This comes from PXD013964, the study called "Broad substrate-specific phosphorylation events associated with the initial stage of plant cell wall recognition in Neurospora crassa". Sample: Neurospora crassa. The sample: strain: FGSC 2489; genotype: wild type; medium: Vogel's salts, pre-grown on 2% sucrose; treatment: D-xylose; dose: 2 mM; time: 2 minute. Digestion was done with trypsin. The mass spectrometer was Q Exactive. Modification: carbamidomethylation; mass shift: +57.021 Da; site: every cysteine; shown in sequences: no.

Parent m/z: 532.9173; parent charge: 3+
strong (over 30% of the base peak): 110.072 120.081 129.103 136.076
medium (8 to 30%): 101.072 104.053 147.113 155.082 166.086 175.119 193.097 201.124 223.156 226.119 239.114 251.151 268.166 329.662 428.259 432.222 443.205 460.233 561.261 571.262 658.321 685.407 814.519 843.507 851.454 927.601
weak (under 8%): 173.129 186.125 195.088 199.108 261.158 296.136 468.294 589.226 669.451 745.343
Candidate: HTGFQANYRPQMF (0.70)
Neutral mass: 1595.730 Da
Fragment ions: y1 = 166.086, b2 = 239.114, b3 = 296.136, b4 = 443.205, b5 = 571.262, internal-PQ = 226.119, imm. Q = 101.072, imm. M = 104.053, imm. H = 110.072, imm. F = 120.081, imm. Y = 136.076